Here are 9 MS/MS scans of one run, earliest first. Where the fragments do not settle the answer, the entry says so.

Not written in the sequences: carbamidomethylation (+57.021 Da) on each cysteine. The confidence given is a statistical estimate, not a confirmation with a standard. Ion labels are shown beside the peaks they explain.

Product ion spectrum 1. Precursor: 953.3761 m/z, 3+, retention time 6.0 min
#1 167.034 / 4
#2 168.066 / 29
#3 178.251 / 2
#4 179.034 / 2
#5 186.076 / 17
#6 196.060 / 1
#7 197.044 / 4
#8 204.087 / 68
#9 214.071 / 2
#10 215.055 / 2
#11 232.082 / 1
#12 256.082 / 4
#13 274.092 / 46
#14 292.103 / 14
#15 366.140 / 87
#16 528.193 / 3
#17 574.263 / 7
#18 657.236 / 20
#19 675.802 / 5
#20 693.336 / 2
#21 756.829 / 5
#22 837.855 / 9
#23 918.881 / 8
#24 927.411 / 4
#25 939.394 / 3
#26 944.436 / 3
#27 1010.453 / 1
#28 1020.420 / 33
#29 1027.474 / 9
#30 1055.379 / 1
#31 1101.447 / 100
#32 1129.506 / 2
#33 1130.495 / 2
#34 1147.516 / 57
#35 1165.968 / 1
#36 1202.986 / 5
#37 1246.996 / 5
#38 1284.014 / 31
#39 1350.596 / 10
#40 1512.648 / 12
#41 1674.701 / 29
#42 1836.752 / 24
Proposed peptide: unidentified

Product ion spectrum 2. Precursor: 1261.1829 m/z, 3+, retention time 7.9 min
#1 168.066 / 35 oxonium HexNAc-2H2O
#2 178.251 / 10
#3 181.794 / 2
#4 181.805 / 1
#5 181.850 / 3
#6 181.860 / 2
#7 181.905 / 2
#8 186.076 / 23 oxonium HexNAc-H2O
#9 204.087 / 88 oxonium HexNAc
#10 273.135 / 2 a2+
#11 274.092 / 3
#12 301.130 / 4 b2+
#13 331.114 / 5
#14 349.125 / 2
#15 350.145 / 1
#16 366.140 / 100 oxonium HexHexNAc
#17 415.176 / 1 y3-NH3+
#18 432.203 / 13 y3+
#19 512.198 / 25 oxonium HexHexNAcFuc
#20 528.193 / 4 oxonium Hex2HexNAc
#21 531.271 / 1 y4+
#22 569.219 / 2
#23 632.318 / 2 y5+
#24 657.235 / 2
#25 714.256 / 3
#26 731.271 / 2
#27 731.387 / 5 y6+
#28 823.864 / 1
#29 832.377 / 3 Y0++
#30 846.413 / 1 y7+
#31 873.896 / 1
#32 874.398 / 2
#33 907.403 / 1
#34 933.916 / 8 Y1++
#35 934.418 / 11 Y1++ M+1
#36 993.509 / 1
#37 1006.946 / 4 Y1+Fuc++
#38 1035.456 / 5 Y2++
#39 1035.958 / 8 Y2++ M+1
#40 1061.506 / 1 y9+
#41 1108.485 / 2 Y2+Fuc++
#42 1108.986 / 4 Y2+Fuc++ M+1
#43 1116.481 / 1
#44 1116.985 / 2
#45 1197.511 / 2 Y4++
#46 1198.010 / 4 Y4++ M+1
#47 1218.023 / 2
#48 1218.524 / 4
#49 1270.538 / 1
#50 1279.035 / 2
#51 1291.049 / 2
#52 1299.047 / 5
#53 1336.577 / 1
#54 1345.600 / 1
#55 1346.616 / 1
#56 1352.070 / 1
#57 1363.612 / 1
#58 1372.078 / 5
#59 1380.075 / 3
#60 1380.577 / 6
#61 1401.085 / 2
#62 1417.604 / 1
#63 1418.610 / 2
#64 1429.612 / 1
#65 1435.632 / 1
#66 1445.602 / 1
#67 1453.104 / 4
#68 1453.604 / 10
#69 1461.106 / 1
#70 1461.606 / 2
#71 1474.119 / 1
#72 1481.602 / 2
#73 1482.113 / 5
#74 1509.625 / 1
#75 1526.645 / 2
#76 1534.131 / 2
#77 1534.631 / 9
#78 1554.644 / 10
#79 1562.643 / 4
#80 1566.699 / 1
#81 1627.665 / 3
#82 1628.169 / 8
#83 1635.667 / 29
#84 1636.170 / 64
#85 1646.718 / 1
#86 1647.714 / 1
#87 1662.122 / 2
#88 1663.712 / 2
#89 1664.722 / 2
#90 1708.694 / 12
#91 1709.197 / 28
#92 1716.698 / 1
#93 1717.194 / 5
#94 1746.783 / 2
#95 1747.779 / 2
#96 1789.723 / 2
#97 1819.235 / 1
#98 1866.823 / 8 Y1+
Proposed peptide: HYTNSSQDVTVPCR, glycosylated (about 2118 Da of glycan, composition uncertain) [fairly confident, 90%]

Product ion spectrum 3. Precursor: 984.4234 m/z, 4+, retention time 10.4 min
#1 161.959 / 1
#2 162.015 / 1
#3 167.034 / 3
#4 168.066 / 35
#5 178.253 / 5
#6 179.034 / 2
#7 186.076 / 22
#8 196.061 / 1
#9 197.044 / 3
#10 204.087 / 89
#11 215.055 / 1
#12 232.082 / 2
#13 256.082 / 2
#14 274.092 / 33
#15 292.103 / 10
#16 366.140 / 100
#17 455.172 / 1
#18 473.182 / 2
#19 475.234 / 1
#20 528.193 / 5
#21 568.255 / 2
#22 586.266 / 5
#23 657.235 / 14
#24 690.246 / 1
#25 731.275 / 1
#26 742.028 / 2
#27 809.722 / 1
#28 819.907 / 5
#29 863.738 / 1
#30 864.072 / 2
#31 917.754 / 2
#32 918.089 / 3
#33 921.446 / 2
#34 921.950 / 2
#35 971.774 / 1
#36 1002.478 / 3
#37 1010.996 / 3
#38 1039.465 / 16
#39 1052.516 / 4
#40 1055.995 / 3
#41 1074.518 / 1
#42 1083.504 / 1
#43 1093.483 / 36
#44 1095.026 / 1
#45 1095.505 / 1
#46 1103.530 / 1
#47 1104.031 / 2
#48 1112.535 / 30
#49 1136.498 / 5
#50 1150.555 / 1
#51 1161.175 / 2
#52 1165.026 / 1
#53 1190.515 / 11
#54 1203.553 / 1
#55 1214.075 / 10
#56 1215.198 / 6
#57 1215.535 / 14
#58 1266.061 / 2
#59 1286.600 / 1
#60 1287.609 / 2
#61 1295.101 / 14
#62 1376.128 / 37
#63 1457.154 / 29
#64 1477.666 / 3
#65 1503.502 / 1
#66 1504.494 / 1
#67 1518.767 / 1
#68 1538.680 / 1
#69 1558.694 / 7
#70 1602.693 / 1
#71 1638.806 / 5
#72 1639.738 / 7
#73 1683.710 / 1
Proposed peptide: no reliable match

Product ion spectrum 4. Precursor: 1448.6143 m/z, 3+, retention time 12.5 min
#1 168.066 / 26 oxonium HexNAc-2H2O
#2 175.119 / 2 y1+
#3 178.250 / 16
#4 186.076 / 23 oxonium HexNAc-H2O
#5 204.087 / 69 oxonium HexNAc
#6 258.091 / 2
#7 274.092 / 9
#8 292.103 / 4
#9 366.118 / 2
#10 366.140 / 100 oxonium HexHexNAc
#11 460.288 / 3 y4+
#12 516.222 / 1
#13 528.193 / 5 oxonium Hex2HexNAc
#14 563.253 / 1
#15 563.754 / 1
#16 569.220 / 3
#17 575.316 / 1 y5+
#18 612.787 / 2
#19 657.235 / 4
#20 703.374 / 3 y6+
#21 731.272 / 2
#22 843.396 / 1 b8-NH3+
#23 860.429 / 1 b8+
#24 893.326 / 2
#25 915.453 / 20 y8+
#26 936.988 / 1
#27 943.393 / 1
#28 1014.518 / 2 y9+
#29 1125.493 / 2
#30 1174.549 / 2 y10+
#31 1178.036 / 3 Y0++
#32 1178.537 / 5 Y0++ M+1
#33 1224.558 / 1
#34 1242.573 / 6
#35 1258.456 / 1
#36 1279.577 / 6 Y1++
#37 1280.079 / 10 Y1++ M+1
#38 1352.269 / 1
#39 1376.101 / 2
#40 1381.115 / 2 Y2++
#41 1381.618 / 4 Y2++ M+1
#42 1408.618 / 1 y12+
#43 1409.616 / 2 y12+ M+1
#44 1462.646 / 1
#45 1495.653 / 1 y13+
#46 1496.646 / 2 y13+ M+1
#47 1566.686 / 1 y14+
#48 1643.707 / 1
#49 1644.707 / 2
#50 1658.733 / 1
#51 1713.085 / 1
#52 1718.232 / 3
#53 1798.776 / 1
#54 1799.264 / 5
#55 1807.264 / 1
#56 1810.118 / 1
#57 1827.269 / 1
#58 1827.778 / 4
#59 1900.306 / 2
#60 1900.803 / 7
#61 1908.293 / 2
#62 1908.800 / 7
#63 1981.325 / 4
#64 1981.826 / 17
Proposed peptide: GLTFQQNASSM(ox)CVPDQDTAIR with an N-glycan of about 1988 Da, composition not settled, taking the precursor as the M+1 isotope peak [fairly confident, 90%]

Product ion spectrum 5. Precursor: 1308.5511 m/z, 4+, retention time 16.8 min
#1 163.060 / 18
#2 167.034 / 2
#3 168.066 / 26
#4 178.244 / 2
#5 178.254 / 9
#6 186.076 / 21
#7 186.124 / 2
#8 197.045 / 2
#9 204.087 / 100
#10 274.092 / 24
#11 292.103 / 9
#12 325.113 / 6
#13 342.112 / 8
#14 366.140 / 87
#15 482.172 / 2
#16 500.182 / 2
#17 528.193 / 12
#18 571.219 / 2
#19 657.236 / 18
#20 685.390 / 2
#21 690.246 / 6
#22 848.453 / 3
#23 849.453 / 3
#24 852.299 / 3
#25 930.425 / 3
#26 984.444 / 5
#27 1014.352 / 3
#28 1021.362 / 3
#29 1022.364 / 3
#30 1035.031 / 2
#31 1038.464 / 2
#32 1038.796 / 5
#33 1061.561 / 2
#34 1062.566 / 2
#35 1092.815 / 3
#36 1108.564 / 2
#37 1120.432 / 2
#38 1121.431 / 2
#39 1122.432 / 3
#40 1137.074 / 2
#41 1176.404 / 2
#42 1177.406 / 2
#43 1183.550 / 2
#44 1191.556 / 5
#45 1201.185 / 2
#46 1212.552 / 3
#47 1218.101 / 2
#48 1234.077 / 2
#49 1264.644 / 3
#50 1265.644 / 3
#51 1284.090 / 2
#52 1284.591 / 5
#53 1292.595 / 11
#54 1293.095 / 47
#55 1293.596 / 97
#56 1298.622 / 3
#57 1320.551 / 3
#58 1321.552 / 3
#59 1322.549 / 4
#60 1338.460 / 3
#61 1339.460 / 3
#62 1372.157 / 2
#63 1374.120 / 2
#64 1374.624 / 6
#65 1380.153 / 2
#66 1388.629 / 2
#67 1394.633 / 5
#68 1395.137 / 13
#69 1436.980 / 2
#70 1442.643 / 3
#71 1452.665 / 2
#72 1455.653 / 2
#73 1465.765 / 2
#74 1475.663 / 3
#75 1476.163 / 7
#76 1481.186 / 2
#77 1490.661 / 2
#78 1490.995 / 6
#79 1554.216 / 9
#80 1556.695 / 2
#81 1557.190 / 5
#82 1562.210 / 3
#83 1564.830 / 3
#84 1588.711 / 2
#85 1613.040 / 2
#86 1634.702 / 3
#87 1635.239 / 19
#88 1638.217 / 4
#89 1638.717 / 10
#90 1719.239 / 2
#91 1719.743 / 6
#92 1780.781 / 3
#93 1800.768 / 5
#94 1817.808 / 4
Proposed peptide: unknown

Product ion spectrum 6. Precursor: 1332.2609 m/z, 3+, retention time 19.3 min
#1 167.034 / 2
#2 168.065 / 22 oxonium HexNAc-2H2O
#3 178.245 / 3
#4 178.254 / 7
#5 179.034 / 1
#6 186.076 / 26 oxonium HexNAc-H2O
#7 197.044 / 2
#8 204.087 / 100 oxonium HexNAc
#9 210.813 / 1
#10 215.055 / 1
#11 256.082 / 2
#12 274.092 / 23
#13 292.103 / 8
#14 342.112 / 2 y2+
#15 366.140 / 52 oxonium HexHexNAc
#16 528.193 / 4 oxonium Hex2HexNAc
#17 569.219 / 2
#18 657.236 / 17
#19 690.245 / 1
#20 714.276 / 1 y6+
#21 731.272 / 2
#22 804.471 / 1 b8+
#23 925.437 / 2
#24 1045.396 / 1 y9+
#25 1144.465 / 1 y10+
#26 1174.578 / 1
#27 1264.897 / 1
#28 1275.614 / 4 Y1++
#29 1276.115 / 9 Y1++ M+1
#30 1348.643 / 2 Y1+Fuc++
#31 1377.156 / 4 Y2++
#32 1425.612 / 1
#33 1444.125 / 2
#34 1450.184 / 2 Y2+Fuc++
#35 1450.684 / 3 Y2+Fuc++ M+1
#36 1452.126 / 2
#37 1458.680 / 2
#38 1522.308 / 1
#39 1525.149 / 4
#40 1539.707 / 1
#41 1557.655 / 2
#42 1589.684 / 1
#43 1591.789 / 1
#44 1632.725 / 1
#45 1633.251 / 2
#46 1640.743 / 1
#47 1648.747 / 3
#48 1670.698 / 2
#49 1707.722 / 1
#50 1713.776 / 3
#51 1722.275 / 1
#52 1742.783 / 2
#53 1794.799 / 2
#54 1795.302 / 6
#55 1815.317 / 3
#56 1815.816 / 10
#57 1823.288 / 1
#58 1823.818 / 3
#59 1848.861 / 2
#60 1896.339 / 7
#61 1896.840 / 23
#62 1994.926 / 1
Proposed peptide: LAGKPTHVNVSVVMAEVDGTCY carrying about 1648 Da of N-glycan of unsettled composition [fairly confident, 90%]

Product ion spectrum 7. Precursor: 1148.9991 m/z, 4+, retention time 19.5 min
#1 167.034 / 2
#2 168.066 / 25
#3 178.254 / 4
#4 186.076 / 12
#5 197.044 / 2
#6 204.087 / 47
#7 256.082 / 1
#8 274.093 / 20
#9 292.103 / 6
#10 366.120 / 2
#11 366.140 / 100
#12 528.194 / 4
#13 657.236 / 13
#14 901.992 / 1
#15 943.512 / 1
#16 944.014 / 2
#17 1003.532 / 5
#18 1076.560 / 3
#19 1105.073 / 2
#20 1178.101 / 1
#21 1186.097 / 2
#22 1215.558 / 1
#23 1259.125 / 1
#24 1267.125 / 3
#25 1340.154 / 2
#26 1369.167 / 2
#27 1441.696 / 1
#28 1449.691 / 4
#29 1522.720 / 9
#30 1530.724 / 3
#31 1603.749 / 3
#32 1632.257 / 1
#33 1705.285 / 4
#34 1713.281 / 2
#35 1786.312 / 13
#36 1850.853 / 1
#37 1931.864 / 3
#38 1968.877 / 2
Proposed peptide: unassigned

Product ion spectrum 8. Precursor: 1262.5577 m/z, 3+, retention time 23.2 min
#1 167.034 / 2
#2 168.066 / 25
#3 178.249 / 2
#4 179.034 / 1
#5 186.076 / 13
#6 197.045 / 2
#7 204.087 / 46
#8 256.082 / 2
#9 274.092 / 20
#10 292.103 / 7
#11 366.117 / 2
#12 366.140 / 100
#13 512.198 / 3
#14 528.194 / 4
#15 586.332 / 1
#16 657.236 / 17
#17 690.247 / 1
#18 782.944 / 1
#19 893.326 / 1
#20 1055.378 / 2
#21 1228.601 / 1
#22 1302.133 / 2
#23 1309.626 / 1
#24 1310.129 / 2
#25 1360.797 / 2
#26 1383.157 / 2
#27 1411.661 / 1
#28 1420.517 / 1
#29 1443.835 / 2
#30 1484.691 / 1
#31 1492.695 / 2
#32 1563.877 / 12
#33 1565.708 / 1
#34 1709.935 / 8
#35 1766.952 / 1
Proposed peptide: none found

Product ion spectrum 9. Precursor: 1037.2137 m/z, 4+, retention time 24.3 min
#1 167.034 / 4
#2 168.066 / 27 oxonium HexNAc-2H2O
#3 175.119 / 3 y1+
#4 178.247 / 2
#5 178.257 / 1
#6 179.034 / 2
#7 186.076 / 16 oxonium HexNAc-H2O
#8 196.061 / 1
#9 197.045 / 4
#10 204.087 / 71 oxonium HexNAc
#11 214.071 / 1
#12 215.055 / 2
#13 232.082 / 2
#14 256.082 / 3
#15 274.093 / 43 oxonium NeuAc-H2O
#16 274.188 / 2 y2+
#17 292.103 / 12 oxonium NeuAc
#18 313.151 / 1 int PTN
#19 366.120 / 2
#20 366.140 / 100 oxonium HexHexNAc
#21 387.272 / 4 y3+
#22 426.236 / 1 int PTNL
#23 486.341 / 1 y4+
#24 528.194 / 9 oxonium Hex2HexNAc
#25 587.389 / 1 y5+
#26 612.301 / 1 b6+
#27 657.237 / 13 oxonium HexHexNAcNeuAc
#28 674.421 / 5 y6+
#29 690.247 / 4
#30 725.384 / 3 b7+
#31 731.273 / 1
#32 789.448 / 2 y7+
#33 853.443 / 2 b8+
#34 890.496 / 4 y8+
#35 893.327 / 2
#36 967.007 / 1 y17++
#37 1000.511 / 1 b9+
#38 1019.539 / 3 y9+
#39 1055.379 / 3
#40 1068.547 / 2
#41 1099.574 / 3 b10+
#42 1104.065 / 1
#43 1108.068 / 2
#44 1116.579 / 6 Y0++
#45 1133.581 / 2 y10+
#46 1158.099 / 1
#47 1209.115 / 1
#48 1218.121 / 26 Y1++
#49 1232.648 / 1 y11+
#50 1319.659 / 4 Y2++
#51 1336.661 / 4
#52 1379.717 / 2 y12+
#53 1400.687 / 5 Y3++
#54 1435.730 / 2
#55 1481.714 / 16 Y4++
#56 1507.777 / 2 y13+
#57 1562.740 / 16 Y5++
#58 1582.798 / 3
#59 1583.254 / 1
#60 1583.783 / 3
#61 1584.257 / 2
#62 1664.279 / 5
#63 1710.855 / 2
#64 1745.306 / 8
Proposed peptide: LDAPTNLQFVN(HexNAc4Hex5NeuAc1)ETDSTVLVR [fairly confident, 90%]
Modified residues: an N-glycan of composition HexNAc4Hex5NeuAc1 on N11 | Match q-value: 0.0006 | Order not fixed by the main ion series: L1-A3, P4-N6

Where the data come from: The analysed material came from Homo sapiens. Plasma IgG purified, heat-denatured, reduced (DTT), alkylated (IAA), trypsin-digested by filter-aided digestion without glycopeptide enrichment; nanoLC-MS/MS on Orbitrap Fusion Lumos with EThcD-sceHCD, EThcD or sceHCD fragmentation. Digestion of the proteins employed trypsin. Note that the data were acquired on Orbitrap Fusion Lumos with HCD fragmentation.